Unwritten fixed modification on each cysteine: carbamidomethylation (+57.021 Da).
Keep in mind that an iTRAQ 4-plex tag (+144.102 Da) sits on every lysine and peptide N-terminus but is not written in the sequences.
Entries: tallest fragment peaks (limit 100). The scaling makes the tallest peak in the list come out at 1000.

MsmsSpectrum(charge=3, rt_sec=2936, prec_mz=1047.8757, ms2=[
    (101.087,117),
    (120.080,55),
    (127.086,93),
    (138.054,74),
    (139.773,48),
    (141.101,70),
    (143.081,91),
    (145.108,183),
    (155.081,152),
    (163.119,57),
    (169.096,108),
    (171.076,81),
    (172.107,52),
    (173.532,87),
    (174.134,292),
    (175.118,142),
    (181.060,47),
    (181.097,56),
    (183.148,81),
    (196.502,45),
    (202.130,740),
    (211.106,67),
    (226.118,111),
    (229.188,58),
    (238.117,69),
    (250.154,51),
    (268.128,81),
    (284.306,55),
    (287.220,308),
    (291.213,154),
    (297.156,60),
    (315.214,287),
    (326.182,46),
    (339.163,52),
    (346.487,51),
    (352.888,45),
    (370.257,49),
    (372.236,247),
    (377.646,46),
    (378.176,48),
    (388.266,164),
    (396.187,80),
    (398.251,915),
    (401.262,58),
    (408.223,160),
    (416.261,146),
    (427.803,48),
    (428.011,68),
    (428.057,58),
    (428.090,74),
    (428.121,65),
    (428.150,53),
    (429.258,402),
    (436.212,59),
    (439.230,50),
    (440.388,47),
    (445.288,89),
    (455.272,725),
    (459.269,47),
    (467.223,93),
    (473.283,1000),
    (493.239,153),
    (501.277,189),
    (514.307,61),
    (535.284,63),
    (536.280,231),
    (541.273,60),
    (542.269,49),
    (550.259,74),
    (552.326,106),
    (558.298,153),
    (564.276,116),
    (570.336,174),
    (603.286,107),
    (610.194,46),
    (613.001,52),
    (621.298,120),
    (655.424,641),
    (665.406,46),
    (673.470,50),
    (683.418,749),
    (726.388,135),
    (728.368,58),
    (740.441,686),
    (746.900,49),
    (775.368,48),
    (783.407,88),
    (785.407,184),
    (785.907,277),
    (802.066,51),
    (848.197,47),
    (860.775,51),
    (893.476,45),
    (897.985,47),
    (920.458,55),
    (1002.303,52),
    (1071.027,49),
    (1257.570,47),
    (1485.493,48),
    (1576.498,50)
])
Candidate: GLTGPIGPPGPAGAP[Oxidation]GDKGESGPSGPAGPTGAR (20%) / GLTGPIGPP[Oxidation]GPAGAPGDKGESGPSGPAGPTGAR (20%)
Fragment annotation for the first candidate: 175.118 is y1, 501.277 is y5, 558.298 is y6, 726.388 is y8, 783.407 is y9, 785.407 is y16^2, 202.130 is b1, 315.214 is b2, 416.261 is b3, 473.283 is b4, 570.336 is b5, 683.418 is b6, 740.441 is b7, 541.273 is y6-17, 398.251 is b3-18, 455.272 is b4-18, 552.326 is b5-18, 665.406 is b6-18, 174.134 is a1, 287.220 is a2, 388.266 is a3, 445.288 is a4, 655.424 is a6, 127.086 is GP-28 internal, 141.101 is PA-28 internal, 143.081 is P[Oxidation]G-28 internal, 155.081 is GP internal, 169.096 is PA internal, 171.076 is P[Oxidation]G internal, 226.118 is GPA internal, 297.156 is PAGA internal, 339.163 is PSGP internal, 459.269 is KGE internal, 467.223 is PAGAP[Oxidation]G internal, 145.108 is cleaved tag, 785.907 is y16^2+i

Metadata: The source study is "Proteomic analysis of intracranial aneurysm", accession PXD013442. The sample material stems from Homo sapiens. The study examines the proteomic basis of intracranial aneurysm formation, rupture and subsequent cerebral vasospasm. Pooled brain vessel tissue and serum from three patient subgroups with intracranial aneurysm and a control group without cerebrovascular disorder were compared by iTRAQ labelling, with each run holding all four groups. Pooled tissue disrupted in liquid nitrogen, lysed in 0.5% SDS/100 mM TEAB, BCA assay; serum pooled and depleted with MARS-14 column; iTRAQ labelling; LC-MS/MS on LTQ Orbitrap. Proteins were subjected to digestion with trypsin. Instrument: LTQ Orbitrap; fragmentation: HCD.